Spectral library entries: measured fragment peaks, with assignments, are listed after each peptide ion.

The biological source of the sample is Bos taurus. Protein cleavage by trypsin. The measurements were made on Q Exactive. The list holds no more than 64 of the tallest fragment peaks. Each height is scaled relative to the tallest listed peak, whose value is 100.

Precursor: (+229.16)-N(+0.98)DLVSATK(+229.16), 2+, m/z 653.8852
    101.071;5
    110.071;100
    112.087;6
    116.070;8
    120.081;5
    133.043;4
    136.076;6
    156.077;5
    158.093;7
    173.149;5
    175.119;35
    175.156;5
    176.159;6
    186.152;5
    188.160;9
    197.103;4
    225.099;6
    230.170;91 <whole tag>
    248.181;27
    273.212;13
    301.207;12
    303.145;17
    329.239;6
    330.233;4
    345.197;35 <b1>
    358.229;13
    376.276;16 <y1>
    432.229;15 <a2>
    448.275;8
    457.296;8
    460.223;14 <b2>
    473.329;15
    477.324;6 <y2>
    519.313;12
    544.331;9
    573.308;6 <b3>
    622.870;13
    632.401;11
    635.403;10
    644.371;6
    644.854;4
    657.412;6
    672.372;6 <b4>
    674.323;4
    703.441;6
    760.454;4
    771.461;5
    835.434;6
    847.549;5 <y6>
    858.464;6
    876.517;9
    915.518;6
    916.508;4
    962.571;14 <y7>
    974.552;4
    984.550;4
    1002.542;9
    1003.549;12
    1005.515;8
    1077.576;5
    1147.589;8
    1148.596;16
    1149.606;18
    1150.612;23
How sure: 0.99

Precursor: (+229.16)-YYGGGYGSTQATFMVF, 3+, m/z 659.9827
    101.071;6 <Imm-Q>
    102.055;5
    103.054;6
    104.053;15 <Imm-M>
    110.071;7
    120.081;100 <Imm-F>
    136.076;70 <Imm-Y>
    159.091;13
    166.086;41 <y1>
    171.076;4
    173.128;5
    175.118;6
    201.123;5
    203.120;7
    210.087;4
    221.128;4
    230.113;8 <internal TQ>
    230.170;23 <whole tag>
    233.092;19
    248.180;4
    261.087;14
    265.155;7 <y2>
    273.168;4
    283.140;9 <internal TQA-H2O>
    301.152;3 <internal TQA>
    304.130;6
    332.125;11
    376.275;28
    393.231;6 <b1>
    401.143;4
    470.166;5
    473.328;12
    474.225;6
    488.176;4
    494.694;4
    512.848;6
    523.343;3
    550.258;4
    556.293;4 <b2>
    558.770;5
    559.264;7
    562.353;12
    613.318;5 <b3>
    667.813;5
    670.340;7 <b4>
    672.410;4
    673.399;8
    686.407;5
    691.322;3
    700.324;5
    723.346;8
    727.362;34 <b5>
    764.417;4
    786.483;10
    862.431;5 <a6>
    890.422;16 <b6>
    947.447;17 <b7>
    980.488;4
    1016.463;4 <b8-H2O>
    1034.475;10 <b8>
    1065.502;4
    1117.502;4
    1135.526;6 <b9>
    1417.636;4
How sure: 0.99

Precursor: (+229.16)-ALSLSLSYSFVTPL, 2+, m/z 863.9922
    101.071;4
    110.071;5
    120.081;89 <Imm-F>
    133.043;4
    136.076;56 <Imm-Y>
    138.055;5
    159.091;12
    169.134;4
    171.112;7 <internal TP-CO>
    173.128;6 <internal LS-CO>
    175.119;11
    183.112;6 <internal LS-H2O>
    183.149;5
    199.108;11 <internal TP>
    201.123;16 <internal LS>
    207.113;4 <internal SF-CO>
    218.077;5
    219.149;4
    223.108;6 <internal SY-CO>
    227.102;5
    229.155;100 <y2>
    230.173;23
    233.092;5 <internal SY-H2O>
    235.108;6 <internal SF>
    245.181;5
    248.181;8
    251.102;4 <internal SY>
    280.166;4
    282.145;4
    284.160;4
    300.156;4
    301.208;7 <b1>
    318.092;12
    320.124;11
    330.203;12 <y3>
    346.088;21
    376.275;16
    398.759;6
    414.292;10 <b2>
    425.214;6
    442.278;8
    451.282;6
    473.330;12 <a3>
    489.360;4
    493.158;6
    501.322;12 <b3>
    558.318;4
    614.407;16 <b4>
    673.331;4
    683.429;10 <b5-H2O>
    701.440;24 <b5>
    796.515;8 <b6-H2O>
    802.374;5
    814.525;17 <b6>
    883.546;13 <b7-H2O>
    901.565;15 <b7>
    902.555;6
    977.465;4
    1046.602;6 <b8-H2O>
    1121.517;11
    1133.636;14 <b9-H2O>
    1151.646;11 <b9>
    1234.593;4
    1280.696;5
How sure: 0.99